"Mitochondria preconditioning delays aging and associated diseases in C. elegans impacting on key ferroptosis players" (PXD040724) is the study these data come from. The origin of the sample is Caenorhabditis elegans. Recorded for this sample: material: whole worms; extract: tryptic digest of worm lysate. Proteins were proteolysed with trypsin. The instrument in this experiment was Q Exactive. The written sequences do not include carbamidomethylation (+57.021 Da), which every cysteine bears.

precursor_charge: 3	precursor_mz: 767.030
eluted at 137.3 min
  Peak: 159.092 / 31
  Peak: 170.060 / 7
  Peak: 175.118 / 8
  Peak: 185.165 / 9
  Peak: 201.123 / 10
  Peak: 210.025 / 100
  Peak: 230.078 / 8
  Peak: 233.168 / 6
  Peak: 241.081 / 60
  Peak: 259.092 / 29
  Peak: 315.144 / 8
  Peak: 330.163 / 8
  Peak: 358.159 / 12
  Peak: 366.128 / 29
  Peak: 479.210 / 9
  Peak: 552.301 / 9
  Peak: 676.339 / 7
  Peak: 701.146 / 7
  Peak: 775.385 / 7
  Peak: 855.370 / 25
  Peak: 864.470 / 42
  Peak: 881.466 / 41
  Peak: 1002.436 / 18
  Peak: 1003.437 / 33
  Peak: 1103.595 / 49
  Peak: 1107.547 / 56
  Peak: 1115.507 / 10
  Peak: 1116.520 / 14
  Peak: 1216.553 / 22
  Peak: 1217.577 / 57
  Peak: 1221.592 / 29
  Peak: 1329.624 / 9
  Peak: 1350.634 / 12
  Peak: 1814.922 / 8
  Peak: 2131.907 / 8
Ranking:
1) (ac)-SEVSYDILENPEPNSHLWK, probability 0.90
Chemical formula: C103H151N25O35 | Explained intensity: 40% | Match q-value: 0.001 | Source protein: Uncharacterized protein F36G3.2 (F36G3.2, Q09318) | Residues: 2-20 | Organism: Caenorhabditis elegans | Precursor neutral mass: 2298.068 Da
Ions assigned: 159.092 -> immonium W, 241.081 -> b2-H2O, 259.092 -> b2, 330.163 -> a3, 358.159 -> b3, 366.128 -> internal SYD, 479.210 -> internal EVSY, 881.466 -> y7, 1107.547 -> y9, 1221.592 -> y10, 1350.634 -> y11